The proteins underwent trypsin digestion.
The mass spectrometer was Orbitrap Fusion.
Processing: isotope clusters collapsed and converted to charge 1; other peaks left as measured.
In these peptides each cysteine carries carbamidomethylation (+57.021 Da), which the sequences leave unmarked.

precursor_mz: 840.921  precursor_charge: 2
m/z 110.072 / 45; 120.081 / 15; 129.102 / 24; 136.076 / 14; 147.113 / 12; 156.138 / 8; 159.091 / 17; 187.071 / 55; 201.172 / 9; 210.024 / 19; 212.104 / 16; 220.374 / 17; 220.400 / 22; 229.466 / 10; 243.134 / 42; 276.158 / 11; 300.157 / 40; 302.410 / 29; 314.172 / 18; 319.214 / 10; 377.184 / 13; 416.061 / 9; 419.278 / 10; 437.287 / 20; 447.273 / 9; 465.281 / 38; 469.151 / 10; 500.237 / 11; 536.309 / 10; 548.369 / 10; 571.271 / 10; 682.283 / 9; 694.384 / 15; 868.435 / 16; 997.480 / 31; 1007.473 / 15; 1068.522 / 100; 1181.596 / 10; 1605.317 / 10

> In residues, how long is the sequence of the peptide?
16 residues long.

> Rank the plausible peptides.
1. GELEALAESSSAFIEK - 0.99

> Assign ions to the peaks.
147.11 y1+, 276.16 y2+, 536.31 y4+, 694.38 y6+, 868.44 y8+, 997.48 y9+, 1068.52 y10+, 1181.60 y11+, 187.07 b2+, 300.16 b3+, 500.24 b5+, 129.10 y1-H2O+, 243.13 int EL, 314.17 int LEA, 120.08 immonium F

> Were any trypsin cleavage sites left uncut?
Zero missed sites.

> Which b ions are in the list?
b2, b3 and b5.

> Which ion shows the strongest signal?
The signal at m/z 1068.522 is annotated y10+: the last 10 residues (AESSSAFIEK), charge 1+.

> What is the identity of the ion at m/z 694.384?
m/z 694.384 is assigned as y6+, that is, the last 6 residues (SAFIEK), charge 1+.